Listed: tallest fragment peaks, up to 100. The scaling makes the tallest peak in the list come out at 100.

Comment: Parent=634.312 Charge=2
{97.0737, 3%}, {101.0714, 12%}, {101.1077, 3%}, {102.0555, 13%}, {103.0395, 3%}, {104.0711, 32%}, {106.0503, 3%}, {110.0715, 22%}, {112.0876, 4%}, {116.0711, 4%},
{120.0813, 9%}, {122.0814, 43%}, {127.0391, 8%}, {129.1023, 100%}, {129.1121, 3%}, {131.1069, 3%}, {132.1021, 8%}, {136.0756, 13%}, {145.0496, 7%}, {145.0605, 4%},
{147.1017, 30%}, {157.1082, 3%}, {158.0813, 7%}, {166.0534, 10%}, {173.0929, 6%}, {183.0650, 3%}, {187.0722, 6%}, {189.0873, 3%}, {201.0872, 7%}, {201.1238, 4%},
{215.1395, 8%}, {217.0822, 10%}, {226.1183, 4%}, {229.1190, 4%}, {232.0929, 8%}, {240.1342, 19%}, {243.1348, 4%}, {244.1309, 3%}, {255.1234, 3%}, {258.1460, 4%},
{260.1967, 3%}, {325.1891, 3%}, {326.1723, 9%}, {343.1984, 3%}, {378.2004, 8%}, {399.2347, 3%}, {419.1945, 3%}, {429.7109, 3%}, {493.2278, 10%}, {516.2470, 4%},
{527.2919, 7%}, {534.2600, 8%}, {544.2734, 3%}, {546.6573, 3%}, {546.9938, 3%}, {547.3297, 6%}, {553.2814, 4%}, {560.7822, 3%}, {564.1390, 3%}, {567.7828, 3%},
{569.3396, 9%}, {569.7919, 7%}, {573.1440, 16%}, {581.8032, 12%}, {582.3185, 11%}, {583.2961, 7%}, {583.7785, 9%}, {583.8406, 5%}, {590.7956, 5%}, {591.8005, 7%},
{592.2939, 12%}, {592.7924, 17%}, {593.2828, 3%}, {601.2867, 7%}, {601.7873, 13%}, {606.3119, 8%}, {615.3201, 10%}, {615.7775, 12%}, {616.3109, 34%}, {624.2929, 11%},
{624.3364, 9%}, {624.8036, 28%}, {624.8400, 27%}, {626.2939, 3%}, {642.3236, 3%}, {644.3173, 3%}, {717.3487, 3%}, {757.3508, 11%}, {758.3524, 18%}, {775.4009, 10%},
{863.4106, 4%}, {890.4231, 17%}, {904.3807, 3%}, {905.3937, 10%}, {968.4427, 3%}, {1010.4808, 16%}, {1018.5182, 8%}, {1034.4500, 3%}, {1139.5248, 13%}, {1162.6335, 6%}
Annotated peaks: y1 (106.0503), y4 (378.2004), y5 (493.2278), y6 (606.3119), y8 (863.4106), y9 (1010.4808), y10 (1139.5248), b2 (258.1460), b4 (534.2600), b6 (775.4009), b7 (890.4231), b8 (1018.5182), b9 2+ (553.2814), y2-H2O (145.0605), y3-H2O (232.0929), y7-NH3 (717.3487), b2-H2O (240.1342), b4-H2O (516.2470), b9-H2O 2+ (544.2734), a1 (101.1077), Imm-Q (101.0714), Imm-E (102.0555), Imm-F (120.0813)
Proposed peptide: KEFEQIDKSGS
Reliability: 0.99
Calculated mass: 1266.6092 Da
Explained intensity: 20%
Cleavages seen: 10 of 10
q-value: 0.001
Protein match: Tyrosine-protein phosphatase non-receptor type 1 (PTPN1, P18031)
Position in protein: 5-15
Protein's organism: Homo sapiens
Measured neutral mass: 1266.609 Da
Residues the ladder does not order: none

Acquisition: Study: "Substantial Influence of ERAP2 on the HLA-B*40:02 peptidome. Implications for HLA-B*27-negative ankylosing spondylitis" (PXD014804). The sample was obtained from Homo sapiens. HLA class I peptides immunopurified from 1x10^9 cells with W6/32 antibody, eluted with 1% TFA, 5 kDa filtered; Reprosil C18-Aqua capillary column, 180 min 7-40% acetonitrile gradient, Q Exactive Plus data-dependent MS/MS. Recorded for this sample: strain: HMy2.C1R transfected with HLA-B*40:02; material: B lymphoblastoid cells; extract: HLA class I-bound peptides (W6/32 immunoaffinity, acid elution). Prep note: protease digestion skipped. Fragmentation technique: HCD.